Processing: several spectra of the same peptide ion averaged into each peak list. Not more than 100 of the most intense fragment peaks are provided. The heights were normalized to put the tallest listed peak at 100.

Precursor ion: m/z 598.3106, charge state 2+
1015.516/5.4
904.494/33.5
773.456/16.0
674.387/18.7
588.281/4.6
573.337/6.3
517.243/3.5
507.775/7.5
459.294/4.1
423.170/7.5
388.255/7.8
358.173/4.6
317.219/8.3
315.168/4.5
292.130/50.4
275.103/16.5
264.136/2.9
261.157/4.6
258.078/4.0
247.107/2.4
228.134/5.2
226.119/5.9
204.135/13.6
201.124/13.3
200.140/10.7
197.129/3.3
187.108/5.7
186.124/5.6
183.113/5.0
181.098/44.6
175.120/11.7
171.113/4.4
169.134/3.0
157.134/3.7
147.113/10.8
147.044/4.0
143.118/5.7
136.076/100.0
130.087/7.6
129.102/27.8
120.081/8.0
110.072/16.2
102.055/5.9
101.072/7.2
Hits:
  YQMVTNAALGK (0.99)
Modified residues: none
Monoisotopic mass: 1194.6067 Da
Backbone bonds with an ion: 9 of 10
Residues whose order the peaks leave open: Y1-Q2
Ion assignments: Imm-Q 101.072; y_1-H2O 129.102; y_1-NH3 130.087; Imm-Y 136.076; internal LG-CO 143.118; y_1 147.113; internal LG 171.113; internal VT-H2O 183.113; y_2-H2O 186.124; y_2-NH3 187.108; internal VT 201.124; y_2 204.135; a_2 264.136; b_2-NH3 275.103; b_2 292.130; internal VTN 315.168; y_3 317.219; internal TNAA 358.173; y_4 388.255; b_3 423.170; y_5 459.294; y_10-H2O²⁺ 507.775; y_6 573.337; y_7 674.387; y_8 773.456; y_9 904.494

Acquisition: Sample origin: Escherichia coli. Fragmentation used: HCD.